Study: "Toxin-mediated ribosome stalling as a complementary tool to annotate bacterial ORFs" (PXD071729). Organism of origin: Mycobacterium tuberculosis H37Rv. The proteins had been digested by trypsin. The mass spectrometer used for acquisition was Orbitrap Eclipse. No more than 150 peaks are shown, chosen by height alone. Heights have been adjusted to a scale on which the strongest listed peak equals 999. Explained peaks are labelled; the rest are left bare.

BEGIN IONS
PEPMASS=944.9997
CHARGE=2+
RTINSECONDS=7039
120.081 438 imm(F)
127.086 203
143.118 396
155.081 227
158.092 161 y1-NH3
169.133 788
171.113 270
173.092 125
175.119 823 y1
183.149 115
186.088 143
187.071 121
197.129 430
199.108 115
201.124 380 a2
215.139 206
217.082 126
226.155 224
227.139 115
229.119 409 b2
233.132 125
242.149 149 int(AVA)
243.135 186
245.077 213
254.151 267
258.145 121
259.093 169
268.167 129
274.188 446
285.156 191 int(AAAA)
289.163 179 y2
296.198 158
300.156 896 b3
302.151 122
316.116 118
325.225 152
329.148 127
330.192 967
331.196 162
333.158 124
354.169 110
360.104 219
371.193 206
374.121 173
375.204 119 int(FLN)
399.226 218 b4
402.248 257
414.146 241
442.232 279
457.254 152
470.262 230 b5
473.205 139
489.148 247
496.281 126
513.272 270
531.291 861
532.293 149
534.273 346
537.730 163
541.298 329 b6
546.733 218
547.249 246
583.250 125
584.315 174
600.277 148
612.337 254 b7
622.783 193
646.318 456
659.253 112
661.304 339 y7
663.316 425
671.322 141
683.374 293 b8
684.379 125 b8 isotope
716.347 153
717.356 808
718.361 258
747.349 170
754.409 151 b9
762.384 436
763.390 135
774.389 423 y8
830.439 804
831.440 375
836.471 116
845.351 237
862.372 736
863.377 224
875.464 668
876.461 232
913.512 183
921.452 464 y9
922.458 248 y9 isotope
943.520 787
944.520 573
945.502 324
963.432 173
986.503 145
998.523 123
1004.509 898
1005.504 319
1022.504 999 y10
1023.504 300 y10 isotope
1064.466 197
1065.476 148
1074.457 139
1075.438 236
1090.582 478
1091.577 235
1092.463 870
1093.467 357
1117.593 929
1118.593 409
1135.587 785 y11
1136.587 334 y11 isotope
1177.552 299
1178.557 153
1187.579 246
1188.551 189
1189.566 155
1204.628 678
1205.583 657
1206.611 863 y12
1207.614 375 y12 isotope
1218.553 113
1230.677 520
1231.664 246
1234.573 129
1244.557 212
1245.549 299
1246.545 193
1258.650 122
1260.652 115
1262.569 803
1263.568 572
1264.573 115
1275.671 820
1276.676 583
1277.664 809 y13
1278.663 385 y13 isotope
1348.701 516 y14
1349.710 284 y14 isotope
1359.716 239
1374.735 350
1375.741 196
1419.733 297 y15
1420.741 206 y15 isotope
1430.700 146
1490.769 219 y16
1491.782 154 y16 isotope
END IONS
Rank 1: DLAVAAAAAITFLNSGGGNR 0.99
Modifications: none
Molecular formula: C81H133N25O27
Calculated mass: 1887.9803 Da
Bonds covered: 14 of 19
Protein match: Uncharacterized protein Rv1480 (Rv1480, P9WLX5)
Location: 119-138
Protein's organism: Mycobacterium tuberculosis
Residues the ladder does not order: D1-L2, N14-G18
Likely interfering peptide: QGREEFDTELGPVVANFLLADEINR (3+), giving b2 at 186.09, y3 at 402.25, y4 at 531.29, b5 at 600.28, y5 at 646.32, y6 at 717.36, b6 at 747.35, y7 at 830.44, b7 at 862.37, y8 at 943.52, b9 at 1092.46, y10 at 1204.63, b11 at 1262.57, y11 at 1275.67, y12 at 1374.74